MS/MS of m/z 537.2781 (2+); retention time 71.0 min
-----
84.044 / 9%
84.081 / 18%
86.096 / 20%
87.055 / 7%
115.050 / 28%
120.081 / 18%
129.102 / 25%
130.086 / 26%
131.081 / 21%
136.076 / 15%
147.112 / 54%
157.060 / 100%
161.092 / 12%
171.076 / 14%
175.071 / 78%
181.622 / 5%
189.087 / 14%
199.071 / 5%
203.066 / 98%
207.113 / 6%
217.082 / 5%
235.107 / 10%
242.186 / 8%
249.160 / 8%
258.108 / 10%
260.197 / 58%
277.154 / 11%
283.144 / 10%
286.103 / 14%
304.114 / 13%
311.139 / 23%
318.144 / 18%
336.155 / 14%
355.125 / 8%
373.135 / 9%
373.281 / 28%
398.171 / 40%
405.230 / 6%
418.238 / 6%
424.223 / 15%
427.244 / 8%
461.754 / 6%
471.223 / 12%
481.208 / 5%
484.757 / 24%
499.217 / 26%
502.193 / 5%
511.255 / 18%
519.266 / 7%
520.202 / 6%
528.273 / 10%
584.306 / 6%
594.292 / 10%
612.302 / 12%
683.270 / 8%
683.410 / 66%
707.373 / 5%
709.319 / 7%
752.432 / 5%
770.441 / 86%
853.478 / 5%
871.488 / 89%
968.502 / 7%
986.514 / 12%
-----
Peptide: SDTSFYILK, probability 99%
Modifications: none; Formula: C50H76N10O16; Mass error: -2.3 ppm; Bonds covered: 7 of 8; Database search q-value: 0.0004; Neutral mass: 1072.542 Da; Specificity: one end was not made by the enzyme; Order not fixed by the main ion series: F5-Y6
Annotation: 203.066 [b2]; 871.488 [y7]; 770.441 [y6]; 175.071 [a2]; 683.410 [y5]; 260.197 [y2]; 147.112 [y1]; 398.171 [internal SFY]; 373.281 [y3]; 499.217 [internal TSFY]; 130.086 [y1-NH3]; 129.102 [y1-H2O]; 484.757 [y8-H2O(2+)]; 311.139 [internal FY]; 86.096 [imm L/I]; 511.255 [internal SFYI]; 120.081 [imm F]; 318.144 [internal TSF-H2O]; 84.081 [imm K-NH3]; 136.076 [imm Y]; 424.223 [internal FYI]; 336.155 [internal TSF]; 189.087 [internal TS]; 286.103 [b3-H2O]; 171.076 [internal TS-H2O]; 304.114 [b3]; 161.092 [internal TS-CO]; 986.514 [y8]; 277.154 [internal YI]; 283.144 [internal FY-CO]; 235.107 [internal SF]; 528.273 [precursor-H2O(2+)]; 373.135 [b4-H2O]; 242.186 [y2-H2O]; 683.270 [b6-H2O]; 249.160 [internal YI-CO]; 427.244 [y7-H2O(2+)]; 968.502 [y8-H2O]; 207.113 [internal SF-CO]; 520.202 [b5-H2O]; 217.082 [internal DT]; 853.478 [y7-H2O]; 752.432 [y6-H2O]; 199.071 [internal DT-H2O]

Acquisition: Taxonomy: Arabidopsis thaliana. Conditions of this sample: genotype: DCS2 overexpression (YFP tag); treatment: immunoprecipitation bait DCS2 (YFP tag). Cleavage enzyme: trypsin. Run on Orbitrap Fusion, fragmented with HCD.